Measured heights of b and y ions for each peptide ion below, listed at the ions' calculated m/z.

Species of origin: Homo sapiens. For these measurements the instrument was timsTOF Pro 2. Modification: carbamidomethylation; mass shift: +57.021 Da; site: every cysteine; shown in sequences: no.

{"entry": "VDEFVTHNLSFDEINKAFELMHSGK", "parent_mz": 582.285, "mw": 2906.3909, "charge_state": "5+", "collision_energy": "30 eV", "ions": [[291.1663, 56, "y3"], [336.6785, 18, "y6 2+"], [344.1452, 34, "b3"], [428.2252, 54, "y4"], [474.7340, 40, "y8 2+"], [559.2657, 28, "y5"], [574.3000, 40, "y10 2+"], [590.2820, 100, "b5"], [631.3215, 14, "y11 2+"], [672.3497, 46, "y6"], [687.8635, 40, "y12 2+"], [691.3297, 65, "b6"], [702.8251, 90, "b12 2+"], [752.3848, 65, "y13 2+"], [801.3923, 19, "y7"], [809.8983, 63, "y14 2+"], [828.3887, 28, "b7"], [883.4326, 74, "y15 2+"], [926.9485, 42, "y16 2+"], [942.4316, 33, "b8"], [948.4608, 35, "y8"], [980.4760, 37, "b17 2+"], [1019.4979, 48, "y9"], [1040.5121, 65, "y18 2+"], [1118.5315, 35, "b19 2+"], [1142.5476, 40, "b10"], [1147.5929, 10, "y10"], [1159.5653, 37, "y20 2+"], [1374.7198, 31, "y12"]]}

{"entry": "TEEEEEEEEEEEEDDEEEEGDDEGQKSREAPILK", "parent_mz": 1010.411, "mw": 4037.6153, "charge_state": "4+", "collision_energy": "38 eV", "ions": [[231.0975, 87, "b2"], [489.1827, 52, "b4"], [618.2253, 63, "b5"], [747.2679, 73, "b6"], [876.3105, 62, "b7"], [1005.3531, 30, "b8"], [1080.0085, 76, "y19 2+"], [1195.0355, 100, "y21 2+"], [1263.4382, 35, "b10"], [1392.4808, 28, "b11"]]}

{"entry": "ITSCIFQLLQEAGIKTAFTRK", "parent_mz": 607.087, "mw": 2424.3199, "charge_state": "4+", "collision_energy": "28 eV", "ions": [[404.2616, 45, "y3"], [426.2585, 73, "y7 2+"], [462.2017, 64, "b4"], [511.3113, 34, "y9 2+"], [546.8298, 100, "y10 2+"], [575.2858, 30, "b5"], [611.3511, 44, "y11 2+"], [622.3671, 32, "y5"], [675.3804, 28, "y12 2+"], [722.3542, 20, "b6"], [723.4148, 25, "y6"], [731.9225, 63, "y13 2+"], [788.4645, 50, "y14 2+"], [850.4128, 24, "b7"], [851.5098, 27, "y7"], [852.4938, 37, "y15 2+"], [926.0280, 47, "y16 2+"], [963.4968, 27, "b8"], [982.5700, 22, "y17 2+"], [1221.6949, 23, "y11"]]}

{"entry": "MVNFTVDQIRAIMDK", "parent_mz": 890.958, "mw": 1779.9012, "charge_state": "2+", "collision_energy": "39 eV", "ions": [[345.1591, 92, "b3"], [393.1802, 75, "y3"], [492.2275, 69, "b4"], [506.2643, 100, "y4"], [577.3014, 70, "y5"], [593.2752, 85, "b5"], [692.3436, 72, "b6"], [733.4025, 65, "y6"], [807.3705, 69, "b7"], [974.5452, 23, "y8"], [1048.5132, 73, "b9"], [1089.5721, 35, "y9"], [1188.6405, 75, "y10"], [1289.6882, 64, "y11"], [1388.7355, 32, "b12"], [1436.7566, 16, "y12"], [1550.7996, 82, "y13"], [1634.8029, 24, "b14"]]}

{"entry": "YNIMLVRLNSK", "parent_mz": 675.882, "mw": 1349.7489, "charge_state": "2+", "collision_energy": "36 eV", "ions": [[234.1448, 22, "y2"], [278.1135, 83, "b2"], [348.1877, 10, "y3"], [391.1976, 62, "b3"], [461.2718, 21, "y4"], [522.2381, 41, "b4"], [617.3729, 48, "y5"], [635.3221, 9, "b5"], [716.4413, 58, "y6"], [734.3906, 3, "b6"], [829.5254, 61, "y7"], [890.4917, 20, "b7"], [960.5659, 100, "y8"], [1003.5757, 11, "b8"], [1073.6499, 47, "y9"], [1117.6187, 15, "b9"], [1187.6929, 15, "y10"], [1204.6506, 9, "b10"]]}

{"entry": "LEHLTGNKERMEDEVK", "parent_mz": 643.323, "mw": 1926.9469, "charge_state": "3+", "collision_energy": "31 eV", "ions": [[246.1812, 58, "y2"], [380.1928, 27, "b3"], [490.2508, 34, "y4"], [493.2769, 42, "b4"], [667.8221, 79, "y11 2+"], [718.3459, 100, "y12 2+"], [719.8590, 33, "b12 2+"], [841.8938, 43, "b14 2+"], [891.4280, 34, "b15 2+"]]}

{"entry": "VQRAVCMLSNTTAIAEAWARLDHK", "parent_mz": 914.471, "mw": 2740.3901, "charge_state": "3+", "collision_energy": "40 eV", "ions": [[284.1717, 100, "y2"], [357.6894, 32, "b6 2+"], [384.2354, 7, "b3"], [399.1987, 21, "y3"], [423.2097, 67, "b7 2+"], [455.2725, 35, "b4"], [498.7723, 22, "y8 2+"], [523.2677, 40, "b9 2+"], [554.3409, 16, "b5"], [598.8122, 46, "y10 2+"], [630.8130, 51, "b11 2+"], [655.3542, 32, "y11 2+"], [668.3839, 32, "y5"], [690.8727, 23, "y12 2+"], [714.3716, 19, "b6"], [716.8554, 40, "b13 2+"], [739.4210, 46, "y6"], [741.3966, 41, "y13 2+"], [773.3975, 5, "b14 2+"], [791.9205, 49, "y14 2+"], [808.9160, 38, "b15 2+"], [845.4120, 19, "b7"], [848.9419, 54, "y15 2+"], [873.4373, 36, "b16 2+"], [892.4579, 45, "y16 2+"], [908.9559, 98, "b17 2+"], [925.5002, 42, "y7"], [958.4961, 57, "b8"], [996.5374, 40, "y8"], [1045.5281, 55, "b9"], [1094.5355, 47, "y19 2+"], [1115.5646, 34, "b20 2+"], [1125.5800, 36, "y9"], [1159.5710, 28, "b10"], [1172.1067, 47, "b21 2+"], [1196.6171, 33, "y10"], [1229.6201, 74, "b22 2+"], [1257.6388, 37, "y22 2+"], [1298.1495, 44, "b23 2+"], [1309.7012, 4, "y11"], [1361.6664, 8, "b12"], [1380.7383, 20, "y12"], [1582.8336, 22, "y14"]]}

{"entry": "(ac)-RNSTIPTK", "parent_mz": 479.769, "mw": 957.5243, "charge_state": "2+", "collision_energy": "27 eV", "ions": [[248.1605, 16, "y2"], [345.2133, 30, "y3"], [400.1939, 19, "b3"], [501.2416, 18, "b4"], [614.3256, 100, "b5"], [711.3784, 9, "b6"], [812.4261, 16, "b7"]]}